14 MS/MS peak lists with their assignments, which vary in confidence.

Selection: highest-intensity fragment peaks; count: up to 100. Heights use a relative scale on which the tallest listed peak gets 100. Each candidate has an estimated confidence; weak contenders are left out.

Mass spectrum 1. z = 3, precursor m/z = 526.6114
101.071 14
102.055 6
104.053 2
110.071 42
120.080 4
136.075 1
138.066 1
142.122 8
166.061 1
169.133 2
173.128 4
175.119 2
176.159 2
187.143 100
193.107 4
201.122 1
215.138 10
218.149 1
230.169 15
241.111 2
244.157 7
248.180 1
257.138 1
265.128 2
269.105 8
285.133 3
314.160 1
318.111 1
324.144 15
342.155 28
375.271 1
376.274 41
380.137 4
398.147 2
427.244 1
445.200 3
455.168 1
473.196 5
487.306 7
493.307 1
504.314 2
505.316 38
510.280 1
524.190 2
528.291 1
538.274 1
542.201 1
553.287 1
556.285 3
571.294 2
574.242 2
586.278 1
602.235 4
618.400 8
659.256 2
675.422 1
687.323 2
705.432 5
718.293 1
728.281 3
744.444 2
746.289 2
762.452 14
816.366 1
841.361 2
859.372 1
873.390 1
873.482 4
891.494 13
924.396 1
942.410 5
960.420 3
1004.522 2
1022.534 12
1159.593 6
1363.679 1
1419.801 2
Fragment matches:
- y1, 376.274
- y2, 505.316
- y3, 618.400
- y4, 705.432
- y5, 762.452
- y6, 891.494
- y7, 1022.534
- y8, 1159.593
- y10, 1363.679
- b2, 215.138
- b5, 556.285
- b6, 687.323
- b7, 816.366
- b8, 873.390
- b9, 960.420
- y2-H2O, 487.306
- y2-H2O++, 244.157
- y5-H2O, 744.444
- y6-H2O, 873.482
- y7-H2O, 1004.522
- y8-H2O++, 571.294
- b5-H2O, 538.274
- b9-H2O, 942.410
- a2, 187.143
- a5, 528.291
- internal-SL-CO, 173.128
- internal-SL, 201.122
- internal-HM-CO, 241.111
- internal-FH-CO, 257.138
- internal-HM, 269.105
- internal-FH, 285.133
- internal-MEG, 318.111
- internal-GFH, 342.155
- internal-HME-H2O, 380.137
- internal-HME, 398.147
- internal-HMEG, 455.168
- internal-GFHM, 473.196
- imm(E), 102.055
- imm(M), 104.053
- imm(H), 110.071
- imm(F), 120.080
- tag ion, 230.169
Putative IDs:
1) TIGFHMEGSLEK(tmt)	confident, 99%
Chemical formula: C67[13C]4H113N16[15N]O21S | Bonds covered: 9 of 11

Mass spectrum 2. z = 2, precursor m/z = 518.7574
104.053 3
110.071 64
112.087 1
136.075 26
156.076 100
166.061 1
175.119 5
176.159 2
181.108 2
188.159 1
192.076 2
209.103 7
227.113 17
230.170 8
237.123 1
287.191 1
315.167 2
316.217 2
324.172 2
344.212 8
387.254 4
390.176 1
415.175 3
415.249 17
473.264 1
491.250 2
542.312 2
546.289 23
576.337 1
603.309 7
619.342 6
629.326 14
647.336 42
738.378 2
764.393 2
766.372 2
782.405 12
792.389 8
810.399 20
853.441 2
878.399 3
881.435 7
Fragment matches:
- y1, 156.076
- y2, 227.113
- y3, 390.176
- b1, 344.212
- b2, 415.249
- b3, 546.289
- b4, 647.336
- b5, 810.399
- b6, 881.435
- y2-H2O, 209.103
- b4-H2O, 629.326
- b5-H2O, 792.389
- a1, 316.217
- a2, 387.254
- a4, 619.342
- a5, 782.405
- a6, 853.441
- imm(M), 104.053
- imm(H), 110.071
- imm(Y), 136.075
- tag ion, 230.170
Putative IDs:
1) (tmt)-NAMTYAH	confident, 99%
Chemical formula: C42[13C]4H70N11[15N]O13S | Bonds covered: 6 of 6 | Protein match: Gelsolin-like domain-containing protein (NEMVEDRAFT_v1g243391, A7S7K4) | Residues: 331-337

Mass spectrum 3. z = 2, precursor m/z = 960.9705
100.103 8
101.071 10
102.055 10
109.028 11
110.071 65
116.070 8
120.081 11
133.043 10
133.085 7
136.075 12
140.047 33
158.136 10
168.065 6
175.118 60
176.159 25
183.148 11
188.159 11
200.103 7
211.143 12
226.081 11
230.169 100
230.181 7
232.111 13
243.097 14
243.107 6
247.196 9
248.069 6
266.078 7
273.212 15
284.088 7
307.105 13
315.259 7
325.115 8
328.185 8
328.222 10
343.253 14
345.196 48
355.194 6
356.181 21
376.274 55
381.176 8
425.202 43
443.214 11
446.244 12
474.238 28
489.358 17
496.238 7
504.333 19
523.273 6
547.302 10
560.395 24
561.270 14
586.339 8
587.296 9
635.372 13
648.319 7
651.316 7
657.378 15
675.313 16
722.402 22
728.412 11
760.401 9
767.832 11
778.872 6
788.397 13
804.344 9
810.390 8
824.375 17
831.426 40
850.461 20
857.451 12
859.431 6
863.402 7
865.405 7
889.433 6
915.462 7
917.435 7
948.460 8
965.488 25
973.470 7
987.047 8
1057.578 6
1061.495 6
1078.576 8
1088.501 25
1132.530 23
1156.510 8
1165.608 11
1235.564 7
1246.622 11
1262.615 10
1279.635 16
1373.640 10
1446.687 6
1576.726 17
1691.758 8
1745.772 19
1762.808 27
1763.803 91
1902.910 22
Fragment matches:
- y1, 175.118
- y4, 547.302
- y6, 831.426
- b1, 345.196
- b2, 474.238
- b3, 561.270
- b4, 675.313
- b5, 788.397
- b6, 859.431
- b7, 973.470
- b8, 1088.501
- b9, 1235.564
- y13-H2O++, 778.872
- a2, 446.244
- a5, 760.401
- imm(E), 102.055
- imm(H), 110.071
- imm(F), 120.081
- imm(C(cam)), 133.043
- tag ion, 230.169
Putative IDs:
1) (tmt)-DESNLANN(deam)FHC(cam)LVR via the M+2 peak	probable, 90%
Chemical formula: C78[13C]4H128N23[15N]O27S | Bonds covered: 11 of 13 | Protein match: Uncharacterized protein (NEMVEDRAFT_v1g233699, A7SXL2) | Residues: 197-210

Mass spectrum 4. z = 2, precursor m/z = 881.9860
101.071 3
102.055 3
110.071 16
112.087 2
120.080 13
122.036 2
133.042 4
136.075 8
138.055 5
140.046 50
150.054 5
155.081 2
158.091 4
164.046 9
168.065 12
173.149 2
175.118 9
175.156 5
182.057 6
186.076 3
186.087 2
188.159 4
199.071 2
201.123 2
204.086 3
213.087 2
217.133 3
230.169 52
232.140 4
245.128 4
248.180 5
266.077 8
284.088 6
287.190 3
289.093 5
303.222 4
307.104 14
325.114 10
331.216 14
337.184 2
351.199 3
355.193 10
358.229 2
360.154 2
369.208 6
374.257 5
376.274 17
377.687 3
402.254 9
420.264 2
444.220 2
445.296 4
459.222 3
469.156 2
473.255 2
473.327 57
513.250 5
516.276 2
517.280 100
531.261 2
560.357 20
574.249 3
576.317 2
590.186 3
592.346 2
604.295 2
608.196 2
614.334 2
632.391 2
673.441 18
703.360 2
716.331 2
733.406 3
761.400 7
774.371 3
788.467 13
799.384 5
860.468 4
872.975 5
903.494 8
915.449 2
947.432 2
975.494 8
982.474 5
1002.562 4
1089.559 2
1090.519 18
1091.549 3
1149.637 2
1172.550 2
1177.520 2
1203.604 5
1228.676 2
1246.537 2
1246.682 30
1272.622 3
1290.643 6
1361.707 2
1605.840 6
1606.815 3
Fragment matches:
- y1, 376.274
- y2, 473.327
- y3, 560.357
- y4, 673.441
- y5, 788.467
- y6, 903.494
- y7, 1002.562
- y8, 1149.637
- y9, 1246.682
- y10, 1361.707
- b1, 331.216
- b2, 402.254
- b3, 517.280
- b4, 614.334
- b5, 761.400
- b6, 860.468
- b7, 975.494
- b8, 1090.519
- b9, 1203.604
- b10, 1290.643
- y9-H2O, 1228.676
- b10-H2O, 1272.622
- a1, 303.222
- a2, 374.257
- a5, 733.406
- prec-H2O++, 872.975
- internal-IS, 201.123
- internal-DP, 213.087
- internal-PF-CO, 217.133
- internal-PF, 245.128
- internal-DPF, 360.154
- internal-DPFV, 459.222
- internal-PFVDD, 574.249
- imm(F), 120.080
- tag ion, 230.169
Putative IDs:
1) (tmt)-TADPFVDDISPK(tmt)	confident, 99%
Chemical formula: C74[13C]8H129N15[15N]2O25 | Bonds covered: 11 of 11 | Protein match: Sema domain-containing protein (NEMVEDRAFT_v1g244107, A7SBD7) | Residues: 1031-1042

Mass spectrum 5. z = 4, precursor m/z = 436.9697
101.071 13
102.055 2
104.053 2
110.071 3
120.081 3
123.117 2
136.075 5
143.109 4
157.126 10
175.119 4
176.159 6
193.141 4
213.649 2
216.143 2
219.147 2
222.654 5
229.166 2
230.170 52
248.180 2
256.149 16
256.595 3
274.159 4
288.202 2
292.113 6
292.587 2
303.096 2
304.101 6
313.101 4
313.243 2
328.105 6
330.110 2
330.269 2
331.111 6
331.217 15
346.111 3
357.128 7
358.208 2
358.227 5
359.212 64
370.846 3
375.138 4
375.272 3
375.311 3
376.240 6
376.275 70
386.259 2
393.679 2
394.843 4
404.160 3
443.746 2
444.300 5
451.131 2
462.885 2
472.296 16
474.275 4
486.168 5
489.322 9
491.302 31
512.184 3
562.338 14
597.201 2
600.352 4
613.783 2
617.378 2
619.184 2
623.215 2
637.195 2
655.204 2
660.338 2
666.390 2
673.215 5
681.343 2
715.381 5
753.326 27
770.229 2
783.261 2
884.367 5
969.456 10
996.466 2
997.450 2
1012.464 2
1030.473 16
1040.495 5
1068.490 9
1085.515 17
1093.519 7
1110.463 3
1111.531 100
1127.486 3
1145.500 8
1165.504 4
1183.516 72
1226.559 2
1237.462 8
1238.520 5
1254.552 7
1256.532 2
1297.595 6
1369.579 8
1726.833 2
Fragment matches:
- y1, 376.275
- y2, 491.302
- y3, 562.338
- y8, 1145.500
- b1, 359.212
- b2, 472.296
- b3, 600.352
- b4, 753.326
- b5, 884.367
- b6, 997.450
- b7, 1068.490
- b8, 1183.516
- b9, 1254.552
- b10, 1369.579
- y2-NH3, 474.275
- y4-NH3, 660.338
- y8-H2O, 1127.486
- y9-NH3, 1256.532
- b8-H2O, 1165.504
- a1, 331.217
- a2, 444.300
- a6, 969.456
- a7, 1040.495
- a9, 1226.559
- imm(Q), 101.071
- imm(E), 102.055
- imm(M), 104.053
- tag ion, 230.170
Putative IDs:
1) (tmt)-EIQDMIADADK(tmt), carrying a calcium ion in place of two protons (+37.947 Da) at an undetermined site	probable, 90%
Protein match: EF-hand domain-containing protein (NEMVEDRAFT_v1g247005, A7SRU9) | Residues: 44-54

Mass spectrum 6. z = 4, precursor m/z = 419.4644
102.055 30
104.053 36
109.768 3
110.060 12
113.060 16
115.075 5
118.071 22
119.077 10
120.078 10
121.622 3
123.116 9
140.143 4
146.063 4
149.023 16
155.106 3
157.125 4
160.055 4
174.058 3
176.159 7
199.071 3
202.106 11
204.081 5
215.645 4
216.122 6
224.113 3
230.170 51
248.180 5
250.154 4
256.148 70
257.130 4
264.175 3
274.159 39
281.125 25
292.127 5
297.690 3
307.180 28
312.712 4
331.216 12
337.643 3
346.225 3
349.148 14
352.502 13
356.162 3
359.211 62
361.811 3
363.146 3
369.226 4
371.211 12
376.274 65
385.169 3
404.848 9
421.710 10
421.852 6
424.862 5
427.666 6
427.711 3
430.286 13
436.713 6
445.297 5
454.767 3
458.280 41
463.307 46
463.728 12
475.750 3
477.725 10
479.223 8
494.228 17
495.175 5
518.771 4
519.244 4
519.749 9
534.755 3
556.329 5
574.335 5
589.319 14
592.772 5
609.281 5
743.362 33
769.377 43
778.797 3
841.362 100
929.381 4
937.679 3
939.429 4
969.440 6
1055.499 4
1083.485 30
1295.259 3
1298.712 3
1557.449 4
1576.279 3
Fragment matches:
- y1, 376.274
- y2, 463.307
- y6++, 494.228
- y8++, 609.281
- b1, 359.211
- b2, 458.280
- b3, 589.319
- b5, 841.362
- b7, 1083.485
- y2-H2O, 445.297
- y3-H2O, 574.335
- y6-H2O, 969.440
- y7-H2O++, 534.755
- a1, 331.216
- a2, 430.286
- a7, 1055.499
- internal-VD(ca)LE, 495.175
- imm(E), 102.055
- imm(M), 104.053
- tag ion, 230.170
Putative IDs:
1) (tmt)-EVMVDLEESK(tmt) with a calcium ion in place of two protons (+37.947 Da); the site is not settled	probable, 90%
Protein match: AMP deaminase (NEMVEDRAFT_v1g188407, A7SD62) | Residues: 266-275

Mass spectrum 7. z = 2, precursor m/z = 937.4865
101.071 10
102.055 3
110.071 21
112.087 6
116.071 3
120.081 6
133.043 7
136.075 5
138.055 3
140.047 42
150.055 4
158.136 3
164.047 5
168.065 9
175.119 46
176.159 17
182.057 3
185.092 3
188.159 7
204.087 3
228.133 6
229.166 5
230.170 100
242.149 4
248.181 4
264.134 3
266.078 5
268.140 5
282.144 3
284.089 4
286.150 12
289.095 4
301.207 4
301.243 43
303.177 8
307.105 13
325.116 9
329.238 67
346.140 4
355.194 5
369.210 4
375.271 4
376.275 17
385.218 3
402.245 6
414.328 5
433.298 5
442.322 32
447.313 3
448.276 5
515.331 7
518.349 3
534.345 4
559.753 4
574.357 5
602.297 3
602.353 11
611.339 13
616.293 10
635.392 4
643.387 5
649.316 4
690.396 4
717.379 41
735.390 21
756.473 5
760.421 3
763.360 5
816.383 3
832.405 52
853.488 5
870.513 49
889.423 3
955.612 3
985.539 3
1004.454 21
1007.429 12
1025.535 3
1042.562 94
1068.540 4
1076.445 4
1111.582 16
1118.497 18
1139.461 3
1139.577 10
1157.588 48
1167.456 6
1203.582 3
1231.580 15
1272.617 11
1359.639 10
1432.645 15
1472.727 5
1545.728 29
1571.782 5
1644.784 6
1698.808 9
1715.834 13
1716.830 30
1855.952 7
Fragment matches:
- y1, 175.119
- y2, 303.177
- y3, 402.245
- y4, 515.331
- y5, 643.387
- y6, 756.473
- y7, 870.513
- y8, 985.539
- y9, 1042.562
- y10, 1157.588
- y11, 1272.617
- y12, 1432.645
- y13, 1545.728
- b1, 329.238
- b2, 442.322
- b3, 602.353
- b4, 717.379
- b5, 832.405
- b6, 889.423
- b7, 1004.454
- b8, 1118.497
- b9, 1231.580
- b10, 1359.639
- b11, 1472.727
- b12, 1571.782
- y2-NH3, 286.150
- y3-NH3, 385.218
- y7-NH3, 853.488
- y9-NH3, 1025.535
- y10-H2O, 1139.577
- a1, 301.243
- a2, 414.328
- a3, 574.357
- a9, 1203.582
- internal-NI, 228.133
- internal-IQ, 242.149
- imm(Q), 101.071
- imm(R-NH3), 112.087
- imm(C(cam)), 133.043
- tag ion, 230.170
Putative IDs:
1) (tmt)-VLC(cam)DN(deam)GDNIQLVQR	confident, 99%
Chemical formula: C75[13C]4H133N22[15N]O27S | Bonds covered: 13 of 13

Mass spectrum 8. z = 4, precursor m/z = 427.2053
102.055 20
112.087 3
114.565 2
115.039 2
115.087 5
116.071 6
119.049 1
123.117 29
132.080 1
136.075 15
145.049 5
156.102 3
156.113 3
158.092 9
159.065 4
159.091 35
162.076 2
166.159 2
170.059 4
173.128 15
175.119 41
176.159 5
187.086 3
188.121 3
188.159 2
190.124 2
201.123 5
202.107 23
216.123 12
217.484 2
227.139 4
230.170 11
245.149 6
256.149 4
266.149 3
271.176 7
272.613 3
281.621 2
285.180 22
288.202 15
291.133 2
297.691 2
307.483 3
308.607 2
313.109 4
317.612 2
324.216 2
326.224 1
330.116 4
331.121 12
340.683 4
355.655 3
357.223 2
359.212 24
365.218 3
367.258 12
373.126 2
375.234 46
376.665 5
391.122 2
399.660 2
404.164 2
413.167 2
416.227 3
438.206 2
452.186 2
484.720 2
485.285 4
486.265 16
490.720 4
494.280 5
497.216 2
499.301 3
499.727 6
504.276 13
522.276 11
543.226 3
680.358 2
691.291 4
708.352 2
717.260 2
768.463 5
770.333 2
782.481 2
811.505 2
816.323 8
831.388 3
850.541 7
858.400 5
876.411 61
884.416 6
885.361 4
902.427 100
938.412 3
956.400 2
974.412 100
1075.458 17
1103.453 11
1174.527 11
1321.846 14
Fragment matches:
- y1, 175.119
- y2, 288.202
- y3, 375.234
- y3++, 188.121
- y4, 504.276
- y7, 885.361
- y8++, 499.727
- b1, 359.212
- b2, 522.276
- b3, 708.352
- b5, 974.412
- b6, 1103.453
- y1-NH3, 158.092
- y2-NH3, 271.176
- y3-H2O, 357.223
- y4-H2O, 486.265
- y8-H2O++, 490.720
- b5-H2O, 956.400
- a2, 494.280
- a3, 680.358
- a6, 1075.458
- imm(E), 102.055
- imm(R-NH3), 112.087
- imm(Y), 136.075
- imm(W), 159.091
- tag ion, 230.170
Putative IDs:
1) (tmt)-EYWLDEVESLR, carrying a calcium ion in place of two protons (+37.947 Da) at an undetermined site	probable, 90%
Protein match: phosphoenolpyruvate carboxykinase (GTP) (NEMVEDRAFT_v1g166171, A7S417) | Residues: 587-597

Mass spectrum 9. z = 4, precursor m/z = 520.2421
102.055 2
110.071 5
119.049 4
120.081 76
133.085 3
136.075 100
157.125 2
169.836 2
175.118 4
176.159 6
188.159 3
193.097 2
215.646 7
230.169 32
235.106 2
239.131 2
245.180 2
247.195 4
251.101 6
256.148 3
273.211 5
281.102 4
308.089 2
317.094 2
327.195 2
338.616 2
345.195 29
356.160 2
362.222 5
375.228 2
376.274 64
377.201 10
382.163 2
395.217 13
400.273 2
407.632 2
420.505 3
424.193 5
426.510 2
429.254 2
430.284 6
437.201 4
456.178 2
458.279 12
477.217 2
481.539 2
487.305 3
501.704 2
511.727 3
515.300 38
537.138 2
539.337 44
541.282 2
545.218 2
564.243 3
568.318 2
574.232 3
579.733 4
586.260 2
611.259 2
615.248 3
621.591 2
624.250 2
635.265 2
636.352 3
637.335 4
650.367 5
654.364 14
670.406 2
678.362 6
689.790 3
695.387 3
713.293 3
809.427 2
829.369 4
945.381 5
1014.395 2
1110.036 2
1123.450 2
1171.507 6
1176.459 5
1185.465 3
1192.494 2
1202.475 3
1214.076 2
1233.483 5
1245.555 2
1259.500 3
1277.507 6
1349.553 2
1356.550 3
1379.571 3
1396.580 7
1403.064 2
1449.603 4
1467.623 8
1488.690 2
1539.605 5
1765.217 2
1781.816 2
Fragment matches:
- y1, 376.274
- y2, 539.337
- y3, 654.364
- b1, 345.195
- b2, 458.279
- b3, 515.300
- b4, 678.362
- b6, 945.381
- b10, 1277.507
- b12, 1539.605
- y3-H2O, 636.352
- y3-NH3, 637.335
- y9-NH3++, 635.265
- b7-H2O, 1014.395
- b9-H2O, 1202.475
- b10-H2O, 1259.500
- a2, 430.284
- a3, 487.305
- a4, 650.367
- imm(F), 120.081
- imm(Y), 136.075
- tag ion, 230.169
Putative IDs:
1) (tmt)-DIGYNDSSTGFDYK(tmt) with a calcium ion in place of two protons (+37.947 Da); the site is not settled	probable, 90%
Protein match: S-adenosylmethionine synthase (NEMVEDRAFT_v1g181936, A7RTZ9) | Residues: 123-136

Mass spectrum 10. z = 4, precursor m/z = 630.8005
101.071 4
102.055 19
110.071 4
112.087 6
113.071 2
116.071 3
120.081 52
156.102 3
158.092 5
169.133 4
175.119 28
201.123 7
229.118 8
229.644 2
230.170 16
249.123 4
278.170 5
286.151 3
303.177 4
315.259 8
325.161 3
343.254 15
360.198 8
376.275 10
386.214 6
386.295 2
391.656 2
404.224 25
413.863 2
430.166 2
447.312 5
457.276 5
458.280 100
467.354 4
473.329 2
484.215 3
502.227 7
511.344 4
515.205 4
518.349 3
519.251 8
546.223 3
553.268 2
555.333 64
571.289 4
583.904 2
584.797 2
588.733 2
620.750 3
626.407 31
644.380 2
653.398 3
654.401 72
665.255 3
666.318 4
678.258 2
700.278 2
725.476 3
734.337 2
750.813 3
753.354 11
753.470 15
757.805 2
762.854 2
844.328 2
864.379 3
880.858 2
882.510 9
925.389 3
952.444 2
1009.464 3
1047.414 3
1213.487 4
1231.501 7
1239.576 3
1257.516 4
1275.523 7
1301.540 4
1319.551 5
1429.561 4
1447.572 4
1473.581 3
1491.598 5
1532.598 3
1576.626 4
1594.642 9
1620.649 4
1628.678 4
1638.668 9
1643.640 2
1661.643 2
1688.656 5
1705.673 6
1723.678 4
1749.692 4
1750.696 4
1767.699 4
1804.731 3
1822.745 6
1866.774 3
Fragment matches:
- y1, 175.119
- y2, 303.177
- y3, 404.224
- y4, 519.251
- y5, 666.318
- y6, 753.354
- y8, 952.444
- y11, 1319.551
- y13, 1491.598
- y14, 1638.668
- y15, 1767.699
- y16, 1866.774
- b1, 343.254
- b2, 458.280
- b3, 555.333
- b4, 654.401
- b5, 753.470
- b6, 882.510
- y1-NH3, 158.092
- y2-NH3, 286.151
- y3-H2O, 386.214
- y4-NH3, 502.227
- y7-NH3, 864.379
- y11-H2O, 1301.540
- y13-H2O, 1473.581
- y14-H2O, 1620.649
- y15-H2O, 1749.692
- y15-NH3, 1750.696
- a1, 315.259
- a4, 626.407
- a5, 725.476
- internal-VE-CO, 201.123
- internal-VE, 229.118
- imm(Q), 101.071
- imm(E), 102.055
- imm(R-NH3), 112.087
- imm(F), 120.081
- tag ion, 230.170
Putative IDs:
1) (tmt)-IDPVVEFGDVETAQSFDTQR plus a calcium ion in place of two protons (+37.947 Da), site not determined	probable, 90%
Protein match: EGF-like domain-containing protein (NEMVEDRAFT_v1g197168, A7RHD9)

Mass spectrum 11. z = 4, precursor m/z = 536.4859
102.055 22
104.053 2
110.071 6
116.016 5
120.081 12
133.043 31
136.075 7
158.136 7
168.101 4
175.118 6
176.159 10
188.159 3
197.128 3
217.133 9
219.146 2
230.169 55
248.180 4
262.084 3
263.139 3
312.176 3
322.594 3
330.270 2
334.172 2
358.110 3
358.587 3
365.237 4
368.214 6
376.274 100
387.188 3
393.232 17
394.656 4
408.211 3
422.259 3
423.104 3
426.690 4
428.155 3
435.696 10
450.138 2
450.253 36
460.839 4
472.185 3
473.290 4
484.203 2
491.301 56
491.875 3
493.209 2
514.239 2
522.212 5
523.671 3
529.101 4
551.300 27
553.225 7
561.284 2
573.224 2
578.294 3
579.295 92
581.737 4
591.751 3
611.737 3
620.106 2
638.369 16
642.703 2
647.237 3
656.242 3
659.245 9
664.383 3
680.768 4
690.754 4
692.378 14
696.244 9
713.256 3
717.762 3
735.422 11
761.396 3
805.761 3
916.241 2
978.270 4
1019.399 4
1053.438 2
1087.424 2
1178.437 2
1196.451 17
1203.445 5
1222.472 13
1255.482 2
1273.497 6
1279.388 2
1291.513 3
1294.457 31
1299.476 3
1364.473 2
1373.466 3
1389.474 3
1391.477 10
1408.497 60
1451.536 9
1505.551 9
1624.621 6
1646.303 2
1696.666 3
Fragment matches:
- y1, 376.274
- y2, 491.301
- y3, 638.369
- y4, 735.422
- y4++, 368.214
- y7++, 581.737
- y8, 1291.513
- y9, 1451.536
- b1, 393.232
- b2, 450.253
- b3, 579.295
- b4, 692.378
- b8, 1294.457
- b9, 1408.497
- b10, 1505.551
- y2-H2O, 473.290
- y6-NH3++, 493.209
- y7-NH3++, 573.224
- y8-H2O, 1273.497
- y9-NH3++, 717.762
- b3-H2O, 561.284
- b9-NH3, 1391.477
- a1, 365.237
- a2, 422.259
- a3, 551.300
- a4, 664.383
- imm(E), 102.055
- imm(F), 120.081
- imm(C(cam)), 133.043
- imm(Y), 136.075
- tag ion, 230.169
Putative IDs:
1) (tmt)-YGELC(cam)EC(cam)DNPFDK(tmt) with a calcium ion in place of two protons (+37.947 Da) (unlocalised)	probable, 90%
Protein match: Integrin beta (NEMVEDRAFT_v1g91193, A7RRW0) | Residues: 449-461

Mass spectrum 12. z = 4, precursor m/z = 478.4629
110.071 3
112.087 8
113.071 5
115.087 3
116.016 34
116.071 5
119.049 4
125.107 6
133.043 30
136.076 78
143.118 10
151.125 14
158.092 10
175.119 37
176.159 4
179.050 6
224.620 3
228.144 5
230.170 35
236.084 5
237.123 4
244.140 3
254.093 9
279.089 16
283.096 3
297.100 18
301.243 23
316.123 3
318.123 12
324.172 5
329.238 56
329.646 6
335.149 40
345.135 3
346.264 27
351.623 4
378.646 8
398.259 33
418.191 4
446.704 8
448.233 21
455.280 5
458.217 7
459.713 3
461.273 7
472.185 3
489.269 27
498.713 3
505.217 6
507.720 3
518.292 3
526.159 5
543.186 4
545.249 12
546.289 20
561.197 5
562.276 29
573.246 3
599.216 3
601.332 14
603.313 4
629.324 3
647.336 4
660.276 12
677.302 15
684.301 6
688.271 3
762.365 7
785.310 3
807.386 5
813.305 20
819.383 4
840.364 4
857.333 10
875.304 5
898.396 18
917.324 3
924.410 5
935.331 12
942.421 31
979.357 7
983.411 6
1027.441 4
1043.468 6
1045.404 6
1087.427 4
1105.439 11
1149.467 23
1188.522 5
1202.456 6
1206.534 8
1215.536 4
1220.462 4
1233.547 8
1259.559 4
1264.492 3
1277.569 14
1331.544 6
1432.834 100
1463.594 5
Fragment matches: no ion series assigned
Putative IDs: no confident match

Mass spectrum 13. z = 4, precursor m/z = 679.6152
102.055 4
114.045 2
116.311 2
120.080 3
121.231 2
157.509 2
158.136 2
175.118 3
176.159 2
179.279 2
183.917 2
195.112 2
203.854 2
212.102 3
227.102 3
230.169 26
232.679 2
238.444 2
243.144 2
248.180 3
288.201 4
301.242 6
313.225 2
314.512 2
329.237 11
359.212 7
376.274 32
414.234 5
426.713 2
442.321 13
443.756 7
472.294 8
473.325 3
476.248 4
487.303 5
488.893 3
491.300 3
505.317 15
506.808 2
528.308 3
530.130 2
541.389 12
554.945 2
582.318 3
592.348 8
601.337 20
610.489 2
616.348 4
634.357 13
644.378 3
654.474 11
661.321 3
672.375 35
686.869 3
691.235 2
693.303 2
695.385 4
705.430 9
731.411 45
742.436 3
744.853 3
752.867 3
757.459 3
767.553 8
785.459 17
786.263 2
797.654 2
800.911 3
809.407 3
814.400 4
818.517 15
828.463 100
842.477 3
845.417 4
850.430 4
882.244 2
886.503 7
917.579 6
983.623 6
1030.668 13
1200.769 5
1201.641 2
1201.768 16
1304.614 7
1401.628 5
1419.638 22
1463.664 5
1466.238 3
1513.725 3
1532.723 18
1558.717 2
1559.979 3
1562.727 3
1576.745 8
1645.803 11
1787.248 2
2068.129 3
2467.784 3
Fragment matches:
- y1, 376.274
- y2, 505.317
- y3, 634.357
- y4, 731.411
- y5, 828.463
- y10++, 695.385
- b1, 359.212
- b2, 472.294
- b3, 601.337
- b4, 672.375
- b5, 785.459
- b6, 886.503
- b11, 1463.664
- y2-H2O, 487.303
- y3-H2O, 616.348
- a4, 644.378
- a5, 757.459
- internal-PP, 195.112
- internal-PN, 212.102
- internal-PE, 227.102
- imm(E), 102.055
- tag ion, 230.169
Putative IDs:
1) (tmt)-ELEAITPNNDDIIVVPPEEK(tmt) plus a sodium ion in place of a proton (+21.982 Da), site not determined	probable, 90%
Protein match: VWFA domain-containing protein (NEMVEDRAFT_v1g207953, A7S7E3) | Residues: 1207-1226

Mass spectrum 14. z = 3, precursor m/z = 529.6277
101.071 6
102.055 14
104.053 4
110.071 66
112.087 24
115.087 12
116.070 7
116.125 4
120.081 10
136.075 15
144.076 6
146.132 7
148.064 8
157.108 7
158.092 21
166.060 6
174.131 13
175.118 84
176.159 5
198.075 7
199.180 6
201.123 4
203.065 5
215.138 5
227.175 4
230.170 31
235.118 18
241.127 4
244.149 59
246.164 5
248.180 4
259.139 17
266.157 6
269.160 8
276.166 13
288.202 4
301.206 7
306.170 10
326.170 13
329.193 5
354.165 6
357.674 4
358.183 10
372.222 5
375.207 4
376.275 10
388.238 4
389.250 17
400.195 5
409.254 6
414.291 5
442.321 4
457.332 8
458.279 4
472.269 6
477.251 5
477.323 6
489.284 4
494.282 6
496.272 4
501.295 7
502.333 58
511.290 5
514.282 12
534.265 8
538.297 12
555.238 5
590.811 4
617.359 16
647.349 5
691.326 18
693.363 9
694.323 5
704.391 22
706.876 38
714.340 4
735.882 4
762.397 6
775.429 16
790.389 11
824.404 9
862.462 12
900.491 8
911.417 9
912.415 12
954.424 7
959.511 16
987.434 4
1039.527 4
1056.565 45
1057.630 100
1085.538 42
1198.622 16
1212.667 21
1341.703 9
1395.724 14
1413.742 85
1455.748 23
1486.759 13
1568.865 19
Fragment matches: no ion series assigned
Putative IDs: none found

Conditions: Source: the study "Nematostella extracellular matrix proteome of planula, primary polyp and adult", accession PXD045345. The material is from Nematostella vectensis. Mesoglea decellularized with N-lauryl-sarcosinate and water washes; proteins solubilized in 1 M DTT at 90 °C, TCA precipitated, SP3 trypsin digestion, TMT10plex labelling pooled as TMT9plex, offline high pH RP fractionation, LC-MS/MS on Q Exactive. The proteins underwent trypsin digestion. These spectra were measured on Q Exactive.